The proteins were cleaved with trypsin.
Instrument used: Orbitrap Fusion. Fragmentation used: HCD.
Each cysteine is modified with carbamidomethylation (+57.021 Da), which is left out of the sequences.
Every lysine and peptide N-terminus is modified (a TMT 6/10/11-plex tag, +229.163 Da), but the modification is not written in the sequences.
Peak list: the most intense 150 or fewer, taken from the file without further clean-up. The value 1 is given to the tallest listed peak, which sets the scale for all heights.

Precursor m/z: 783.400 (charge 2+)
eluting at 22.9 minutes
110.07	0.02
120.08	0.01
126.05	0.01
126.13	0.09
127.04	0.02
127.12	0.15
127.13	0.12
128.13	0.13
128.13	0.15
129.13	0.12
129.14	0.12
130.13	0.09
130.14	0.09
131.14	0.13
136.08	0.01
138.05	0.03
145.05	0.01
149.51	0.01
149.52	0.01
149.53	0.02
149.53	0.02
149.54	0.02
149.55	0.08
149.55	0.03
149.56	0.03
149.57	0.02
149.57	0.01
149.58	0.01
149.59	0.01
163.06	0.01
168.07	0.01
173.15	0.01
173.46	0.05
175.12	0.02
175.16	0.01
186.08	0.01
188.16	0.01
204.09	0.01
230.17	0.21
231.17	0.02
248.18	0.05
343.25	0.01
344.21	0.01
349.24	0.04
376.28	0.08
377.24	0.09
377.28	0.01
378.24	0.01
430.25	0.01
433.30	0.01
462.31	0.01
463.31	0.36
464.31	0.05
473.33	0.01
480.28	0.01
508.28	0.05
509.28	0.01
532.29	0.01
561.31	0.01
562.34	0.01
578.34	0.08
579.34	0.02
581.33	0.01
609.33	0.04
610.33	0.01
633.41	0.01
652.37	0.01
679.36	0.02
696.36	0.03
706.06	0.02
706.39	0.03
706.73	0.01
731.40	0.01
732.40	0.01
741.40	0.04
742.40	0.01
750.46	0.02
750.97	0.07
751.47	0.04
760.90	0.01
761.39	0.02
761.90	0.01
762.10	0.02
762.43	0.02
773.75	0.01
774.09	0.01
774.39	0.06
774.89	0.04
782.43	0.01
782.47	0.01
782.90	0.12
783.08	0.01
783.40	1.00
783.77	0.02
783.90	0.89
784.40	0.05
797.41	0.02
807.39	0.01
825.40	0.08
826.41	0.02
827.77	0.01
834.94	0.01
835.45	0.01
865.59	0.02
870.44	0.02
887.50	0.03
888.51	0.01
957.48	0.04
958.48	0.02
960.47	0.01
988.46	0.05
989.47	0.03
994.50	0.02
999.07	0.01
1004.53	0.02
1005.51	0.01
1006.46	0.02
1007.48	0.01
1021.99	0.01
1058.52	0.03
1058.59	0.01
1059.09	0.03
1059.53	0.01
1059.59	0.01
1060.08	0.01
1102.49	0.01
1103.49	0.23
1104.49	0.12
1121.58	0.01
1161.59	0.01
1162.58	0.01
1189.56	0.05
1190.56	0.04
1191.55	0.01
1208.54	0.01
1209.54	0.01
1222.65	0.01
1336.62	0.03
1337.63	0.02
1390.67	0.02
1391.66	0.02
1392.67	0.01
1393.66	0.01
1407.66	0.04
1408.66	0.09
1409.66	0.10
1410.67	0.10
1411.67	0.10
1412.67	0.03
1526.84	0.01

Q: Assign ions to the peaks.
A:
| m/z | ion |
|---|---|
| 376.28 | y1 +K |
| 463.31 | y2 +S |
| 578.34 | y3 +N[Deamidated] |
| 741.40 | y4 +Y |
| 870.44 | y5 +E |
| 957.48 | y6 +S |
| 1058.52 | y7 +T |
| 1189.56 | y8 +M |
| 377.24 | b1 +F |
| 508.28 | b2 +M |
| 609.33 | b3 +T |
| 696.36 | b4 +S |
| 825.40 | b5 +E |
| 988.46 | b6 +Y |
| 1103.49 | b7 +N[Deamidated] |
| 561.31 | y3-NH3 |
| 807.39 | b5-H2O |
| 349.24 | a1 |
| 480.28 | a2 |
| 581.33 | a3 |
| 797.41 | a5 |
| 960.47 | a6 |
| 774.39 | precursor-H2O++ |
| 783.40 | precursor++ |
| 120.08 | F immonium |
| 136.08 | Y immonium |
| 230.17 | whole tag |
| 126.13 | reporter ion |
| 127.12 | reporter ion |
| 127.13 | reporter ion |
| 128.13 | reporter ion |
| 128.13 | reporter ion |
| 129.13 | reporter ion |
| 129.14 | reporter ion |
| 130.13 | reporter ion |
| 130.14 | reporter ion |
| 131.14 | reporter ion |
| 231.17 | whole tag iso1 |
| 377.28 | y1 iso1 |
| 378.24 | b1 iso1 |
| 464.31 | y2 iso1 |
| 509.28 | b2 iso1 |
| 579.34 | y3 iso1 |
| 610.33 | b3 iso1 |
| 742.40 | y4 iso1 |
| 774.89 | precursor-H2O++ iso1 |
| 783.90 | precursor++ iso1 |
| 784.40 | precursor++ iso2 |
| 826.41 | b5 iso1 |
| 958.48 | y6 iso1 |
| 989.47 | b6 iso1 |
| 1059.53 | y7 iso1 |
| 1104.49 | b7 iso1 |
| 1190.56 | y8 iso1 |

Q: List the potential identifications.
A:
  FMTSEYN[Deamidated]SK 99%

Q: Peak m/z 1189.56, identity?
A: Assignment for m/z 1189.56: y8, i.e. the last 8 residues (MTSEYNSK), charge 1+.

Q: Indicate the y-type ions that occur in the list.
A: y1, y2, y3, y4, y5, y6, y7 and y8.

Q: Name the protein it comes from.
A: Stabilizer of axonemal microtubules 4 (SAXO4, Q7Z5V6), residues 174 to 182.